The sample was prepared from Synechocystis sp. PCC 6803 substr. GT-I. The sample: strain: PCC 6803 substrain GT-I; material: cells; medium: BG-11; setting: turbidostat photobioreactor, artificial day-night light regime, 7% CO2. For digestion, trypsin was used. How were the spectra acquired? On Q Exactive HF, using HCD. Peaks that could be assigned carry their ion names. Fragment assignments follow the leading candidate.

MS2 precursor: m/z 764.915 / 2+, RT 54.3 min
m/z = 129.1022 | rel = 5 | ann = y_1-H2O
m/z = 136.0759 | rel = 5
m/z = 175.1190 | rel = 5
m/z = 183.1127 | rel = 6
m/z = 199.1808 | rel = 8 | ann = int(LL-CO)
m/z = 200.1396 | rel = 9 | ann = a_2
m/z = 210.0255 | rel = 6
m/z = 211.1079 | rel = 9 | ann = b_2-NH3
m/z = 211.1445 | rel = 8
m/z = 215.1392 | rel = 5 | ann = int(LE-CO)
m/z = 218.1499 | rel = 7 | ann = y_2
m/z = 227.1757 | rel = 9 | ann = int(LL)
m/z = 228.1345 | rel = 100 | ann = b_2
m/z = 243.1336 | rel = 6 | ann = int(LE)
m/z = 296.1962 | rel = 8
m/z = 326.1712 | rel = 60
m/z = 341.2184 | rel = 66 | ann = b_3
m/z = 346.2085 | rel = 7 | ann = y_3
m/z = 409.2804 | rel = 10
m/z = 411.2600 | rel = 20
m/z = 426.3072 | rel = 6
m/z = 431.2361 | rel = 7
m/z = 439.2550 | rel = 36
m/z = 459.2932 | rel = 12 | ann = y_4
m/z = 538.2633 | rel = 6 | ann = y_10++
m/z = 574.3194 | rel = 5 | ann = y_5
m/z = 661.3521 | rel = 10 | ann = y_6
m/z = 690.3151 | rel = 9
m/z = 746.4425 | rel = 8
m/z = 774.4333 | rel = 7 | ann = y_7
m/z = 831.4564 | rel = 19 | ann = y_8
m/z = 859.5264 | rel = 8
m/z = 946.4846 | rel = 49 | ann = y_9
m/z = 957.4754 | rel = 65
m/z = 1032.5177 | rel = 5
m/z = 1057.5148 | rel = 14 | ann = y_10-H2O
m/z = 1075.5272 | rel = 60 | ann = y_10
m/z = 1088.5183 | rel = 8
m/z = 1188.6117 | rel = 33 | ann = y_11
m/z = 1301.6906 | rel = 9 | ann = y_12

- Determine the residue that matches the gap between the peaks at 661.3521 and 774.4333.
  With a residue mass of 113.0841, leucine or isoleucine (L/I) matches the gap of 113.0812.

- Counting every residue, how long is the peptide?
  It has 14 residues.

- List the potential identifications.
  LNLLEN(deam)GLSDLQAK, almost certain

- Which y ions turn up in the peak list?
  y2, y3, y4, y5, y6, y7, y8, y9, y10, y11 and y12.